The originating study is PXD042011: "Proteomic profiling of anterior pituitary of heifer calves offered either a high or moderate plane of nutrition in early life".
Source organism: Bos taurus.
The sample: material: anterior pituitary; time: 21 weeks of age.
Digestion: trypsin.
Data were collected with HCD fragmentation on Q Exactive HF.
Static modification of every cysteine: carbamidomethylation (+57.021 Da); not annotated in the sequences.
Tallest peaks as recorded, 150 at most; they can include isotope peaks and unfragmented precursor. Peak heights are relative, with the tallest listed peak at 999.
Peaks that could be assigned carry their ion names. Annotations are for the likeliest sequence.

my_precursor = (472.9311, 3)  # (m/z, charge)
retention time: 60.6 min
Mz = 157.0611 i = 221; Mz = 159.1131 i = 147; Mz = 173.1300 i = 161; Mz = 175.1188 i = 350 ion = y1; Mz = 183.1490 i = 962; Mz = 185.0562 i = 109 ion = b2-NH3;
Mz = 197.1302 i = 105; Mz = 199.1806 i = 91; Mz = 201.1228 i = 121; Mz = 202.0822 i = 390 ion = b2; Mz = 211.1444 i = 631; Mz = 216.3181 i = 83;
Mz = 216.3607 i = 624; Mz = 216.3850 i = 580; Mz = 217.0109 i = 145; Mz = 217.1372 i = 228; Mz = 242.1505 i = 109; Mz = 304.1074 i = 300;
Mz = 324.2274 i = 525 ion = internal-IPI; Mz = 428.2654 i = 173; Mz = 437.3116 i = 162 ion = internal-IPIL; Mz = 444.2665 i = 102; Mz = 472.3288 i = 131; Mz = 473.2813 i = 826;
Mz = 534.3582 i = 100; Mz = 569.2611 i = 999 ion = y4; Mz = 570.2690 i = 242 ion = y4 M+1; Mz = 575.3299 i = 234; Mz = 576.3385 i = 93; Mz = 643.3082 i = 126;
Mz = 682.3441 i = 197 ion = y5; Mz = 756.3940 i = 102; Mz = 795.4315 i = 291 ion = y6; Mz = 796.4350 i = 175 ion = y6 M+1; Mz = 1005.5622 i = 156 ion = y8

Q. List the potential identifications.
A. SNPIPILIPCHR [99%]

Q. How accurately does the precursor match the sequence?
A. Calc. m/z 472.9309, error +0.5 ppm.

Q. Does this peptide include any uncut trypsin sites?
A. No missed cleavages.

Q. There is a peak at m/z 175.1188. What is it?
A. What appears at m/z 175.1188 is y1, namely the last residue (R), charge 1+.

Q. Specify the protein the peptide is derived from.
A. Methylated-DNA--protein-cysteine methyltransferase (MGMT, A0AAA9TBD1), residues 276 to 287.